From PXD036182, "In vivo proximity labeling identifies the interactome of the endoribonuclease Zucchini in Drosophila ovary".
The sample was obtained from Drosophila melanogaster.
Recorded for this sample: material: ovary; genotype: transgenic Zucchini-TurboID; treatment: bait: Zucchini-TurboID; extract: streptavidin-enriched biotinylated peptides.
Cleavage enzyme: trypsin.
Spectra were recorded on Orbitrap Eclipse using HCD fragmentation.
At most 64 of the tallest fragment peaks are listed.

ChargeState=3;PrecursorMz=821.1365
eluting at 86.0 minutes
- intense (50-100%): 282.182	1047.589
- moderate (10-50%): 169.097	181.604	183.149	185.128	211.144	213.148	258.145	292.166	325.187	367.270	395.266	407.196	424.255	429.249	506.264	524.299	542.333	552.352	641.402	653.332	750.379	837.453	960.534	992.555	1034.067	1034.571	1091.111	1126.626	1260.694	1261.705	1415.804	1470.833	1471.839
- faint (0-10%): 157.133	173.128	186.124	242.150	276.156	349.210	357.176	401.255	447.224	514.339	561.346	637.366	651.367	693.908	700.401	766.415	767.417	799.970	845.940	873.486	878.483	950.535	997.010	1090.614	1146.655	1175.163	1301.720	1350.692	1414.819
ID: IPALFSAYKPLNVPIAIFVMEK
ID confidence: high
Molecular formula: C120H189N25O28S | Intensity explained: 76% | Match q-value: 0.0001 | Protein: Protein Obscurin (Obsc, A8DYP0) | Location: 3953-3974 | Organism: Drosophila melanogaster | Residues the ladder does not order: I1-P2, S6-A7, P10-L11, E21-K22
Explained peaks: 276.156 (y2), 407.196 (y3), 506.264 (y4), 653.332 (y5), 766.415 (y6), 837.453 (y7), 950.535 (y8), 1047.589 (y9), 524.299 (y9²⁺), 1146.655 (y10), 1260.694 (y11), 1470.833 (y13), 799.970 (y14²⁺), 960.534 (y17²⁺), 1034.067 (y18²⁺), 1090.614 (y19²⁺), 211.144 (b2), 282.182 (b3), 395.266 (b4), 542.333 (b5), 700.401 (b7), 1414.819 (b13), 258.145 (y2-H2O), 183.149 (a2), 367.270 (a4), 514.339 (a5), 157.133 (int(AL-CO)), 169.097 (int(PA)), 185.128 (int(AL)), 292.166 (int(YK)), 325.187 (int(PLN)), 424.255 (int(PLNV)), 429.249 (int(PALF)), 641.402 (int(PIAIFV)), 1034.571 (y18²⁺ iso1), 1091.111 (y19²⁺ iso1), 1261.705 (y11 iso1), 1471.839 (y13 iso1)